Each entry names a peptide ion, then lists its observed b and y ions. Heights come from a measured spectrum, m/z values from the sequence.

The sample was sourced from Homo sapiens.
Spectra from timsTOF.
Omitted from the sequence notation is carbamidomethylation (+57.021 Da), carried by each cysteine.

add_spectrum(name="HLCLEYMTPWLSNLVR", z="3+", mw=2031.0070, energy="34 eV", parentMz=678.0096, mz_array=[524.73,588.35,653.31,816.37,887.51,984.56,1048.46], intensity_array=[100,61,59,16,83,55,55], assignment=["b8^2+","y5","b5","b6","y7","y8","b8"])

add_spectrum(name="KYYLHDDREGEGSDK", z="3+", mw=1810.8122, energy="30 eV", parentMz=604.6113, mz_array=[406.19,455.23,496.72,554.23,568.31,592.26,622.76,679.30,705.37,732.33,760.83,820.40,833.36,842.37,877.40,935.43,1107.45], intensity_array=[39,26,57,40,5,36,19,32,18,29,100,55,41,62,19,27,43], assignment=["y4","b3","y9^2+","y10^2+","b4","y6","y11^2+","y12^2+","b5","b12^2+","y13^2+","b6","b14^2+","y14^2+","y8","b7","y10"])

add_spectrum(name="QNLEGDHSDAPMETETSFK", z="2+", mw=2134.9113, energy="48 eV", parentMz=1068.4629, mz_array=[611.30,657.28,712.35,841.39,972.43,996.40,1067.44,1069.49,1140.52,1479.64], intensity_array=[28,69,93,64,100,52,69,30,33,75], assignment=["y5","b6","y6","y7","y8","b9","b10","y9","y10","y13"])

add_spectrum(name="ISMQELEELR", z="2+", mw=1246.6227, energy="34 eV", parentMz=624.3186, mz_array=[417.25,546.29,659.37,788.41,916.47,1047.51,1134.55], intensity_array=[73,68,81,81,77,74,100], assignment=["y3","y4","y5","y6","y7","y8","y9"])

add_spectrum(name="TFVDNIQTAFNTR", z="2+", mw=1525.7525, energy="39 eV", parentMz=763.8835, mz_array=[249.12,390.21,463.22,537.28,577.26,608.32,690.35,709.36,818.40,837.42,950.51,1064.55,1179.58,1278.64], intensity_array=[48,42,55,53,52,42,45,72,64,100,52,36,42,27], assignment=["b2","y3","b4","y4","b5","y5","b6","y6","b7","y7","y8","y9","y10","y11"])

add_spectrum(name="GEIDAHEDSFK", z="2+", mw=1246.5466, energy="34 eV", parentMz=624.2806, mz_array=[294.18,381.21,415.18,486.22,496.24,623.28,625.28,752.32,762.34,833.38,867.35,948.41,954.38,1061.49,1101.45], intensity_array=[23,7,21,13,20,25,43,16,100,50,7,63,22,28,27], assignment=["y2","y3","b4","b5","y4","b6","y5","b7","y6","y7","b8","y8","b9","y9","b10"])

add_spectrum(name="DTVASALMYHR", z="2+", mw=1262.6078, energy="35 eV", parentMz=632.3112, mz_array=[316.15,474.22,475.24,545.26,606.28,719.37,789.38,790.40,877.43,948.47,1047.54,1089.50], intensity_array=[50,18,51,57,41,75,57,36,30,48,100,10], assignment=["b3","b5","y3","b6","y4","y5","b8","y6","y7","y8","y9","b10"])